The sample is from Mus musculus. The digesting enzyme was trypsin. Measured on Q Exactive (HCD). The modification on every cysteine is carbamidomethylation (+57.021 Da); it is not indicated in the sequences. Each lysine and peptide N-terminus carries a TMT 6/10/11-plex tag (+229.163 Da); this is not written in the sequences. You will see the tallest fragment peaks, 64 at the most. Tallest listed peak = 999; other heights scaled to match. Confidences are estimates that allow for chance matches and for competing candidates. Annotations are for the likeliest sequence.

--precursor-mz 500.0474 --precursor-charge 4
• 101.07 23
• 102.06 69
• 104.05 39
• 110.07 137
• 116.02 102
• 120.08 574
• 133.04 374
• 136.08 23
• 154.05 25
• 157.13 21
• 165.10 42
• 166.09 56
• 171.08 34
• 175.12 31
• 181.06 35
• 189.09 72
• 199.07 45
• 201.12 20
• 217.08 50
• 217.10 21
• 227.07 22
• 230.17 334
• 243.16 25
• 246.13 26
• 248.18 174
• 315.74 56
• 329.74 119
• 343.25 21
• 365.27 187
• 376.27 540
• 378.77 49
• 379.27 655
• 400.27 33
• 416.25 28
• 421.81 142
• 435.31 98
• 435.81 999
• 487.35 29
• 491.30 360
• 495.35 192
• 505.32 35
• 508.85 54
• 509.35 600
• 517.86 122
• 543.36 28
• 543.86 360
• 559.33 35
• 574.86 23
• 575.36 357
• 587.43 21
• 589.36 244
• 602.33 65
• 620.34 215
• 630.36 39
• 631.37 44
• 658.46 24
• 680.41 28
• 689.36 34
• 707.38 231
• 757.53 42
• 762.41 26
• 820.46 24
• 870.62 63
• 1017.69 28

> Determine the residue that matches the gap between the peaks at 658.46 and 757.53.
For a gap of 99.07, the match is valine (V), with residue mass 99.07.

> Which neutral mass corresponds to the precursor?
Result 1996.160 Da; calc: (m/z − 1.00728) × 4.

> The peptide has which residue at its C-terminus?
K (lysine).

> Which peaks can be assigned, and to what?
y1 +K: 376.27
y2 +D: 491.30
y3 +E: 620.34
y4 +S: 707.38
y5 +L: 820.46
b1 +K: 587.43
b2 +A: 658.46
b2++: 329.74
b3 +V: 757.53
b3++: 379.27
b4 +L: 870.62
b4++: 435.81
b5 +F: 1017.69
b5++: 509.35
b6++ +C: 589.36
y3-H2O: 602.33
y4-H2O: 689.36
b8-H2O++: 680.41
internal SE-CO: 189.09
internal SE-H2O: 199.07
internal LS: 201.12
internal SE: 217.08
imm E: 102.06
imm F: 120.08
imm C(cam): 133.04
cleaved tag: 230.17

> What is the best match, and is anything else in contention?
  KAVLFCLSEDK (confidence 99%)

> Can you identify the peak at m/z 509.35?
Peak m/z 509.35 -> b5++: the first 5 residues (KAVLF), charge 2+.